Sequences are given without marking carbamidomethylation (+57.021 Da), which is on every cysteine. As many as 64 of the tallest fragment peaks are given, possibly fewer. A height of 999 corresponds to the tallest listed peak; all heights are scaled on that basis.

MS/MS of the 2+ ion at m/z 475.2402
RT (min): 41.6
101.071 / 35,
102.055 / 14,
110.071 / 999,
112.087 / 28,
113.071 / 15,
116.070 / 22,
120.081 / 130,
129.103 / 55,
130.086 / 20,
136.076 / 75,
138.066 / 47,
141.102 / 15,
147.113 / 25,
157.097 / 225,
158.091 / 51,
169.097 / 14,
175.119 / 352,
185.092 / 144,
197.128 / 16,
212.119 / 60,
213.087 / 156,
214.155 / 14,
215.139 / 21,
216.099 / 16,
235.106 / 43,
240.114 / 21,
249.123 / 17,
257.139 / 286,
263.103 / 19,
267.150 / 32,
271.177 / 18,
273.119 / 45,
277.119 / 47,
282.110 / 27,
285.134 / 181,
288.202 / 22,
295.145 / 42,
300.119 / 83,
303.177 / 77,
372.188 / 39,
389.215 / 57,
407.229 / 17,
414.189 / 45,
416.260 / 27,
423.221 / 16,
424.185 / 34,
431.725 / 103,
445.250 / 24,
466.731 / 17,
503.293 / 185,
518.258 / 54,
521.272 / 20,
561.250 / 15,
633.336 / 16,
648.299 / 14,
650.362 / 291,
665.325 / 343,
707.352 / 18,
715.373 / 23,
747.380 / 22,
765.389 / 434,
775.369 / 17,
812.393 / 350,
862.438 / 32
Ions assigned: y1+ +R at 175.119, y2+ +I at 288.202, y3+ +Q at 416.260, y4+ +S at 503.293, y5+ +F at 650.362, y6+ +D at 765.389, y7+ +P at 862.438, y7++ at 431.725, b2+ +SP at 185.092, b3+ +D at 300.119, b7+ at 775.369, y1-NH3+ at 158.091, y2-NH3+ at 271.177, y5-NH3+ at 633.336, y6-H2O+ at 747.380, b3-H2O+ at 282.110, a2+ at 157.097, precursor-NH3++ at 466.731, immonium Q at 101.071, immonium R-NH3 at 112.087, immonium F at 120.081
Hits:
  SPDFSQIR - very strong, 99%
Modifications: none
Chemical formula: C41H64N12O14
Bonds covered: 7 of 7
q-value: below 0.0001
Source protein: UDP-glucose 6-dehydrogenase (ugd, Q1LQG4)
Observed mass: 948.466 Da
Probable second peptide in the scan: HFFEVDR, charge 2, m/z 475.23; its peaks: b2+ at 285.134, y3+ at 389.215, y4+ at 518.258, y5+ at 665.325, y6+ at 812.393

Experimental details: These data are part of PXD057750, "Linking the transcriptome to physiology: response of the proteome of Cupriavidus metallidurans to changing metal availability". organism=Cupriavidus metallidurans CH34. Recorded for this sample: medium: Tris-buffered mineral salt medium with sodium gluconate. Cleavage enzyme: trypsin. Run on Orbitrap Exploris 480, fragmented with HCD.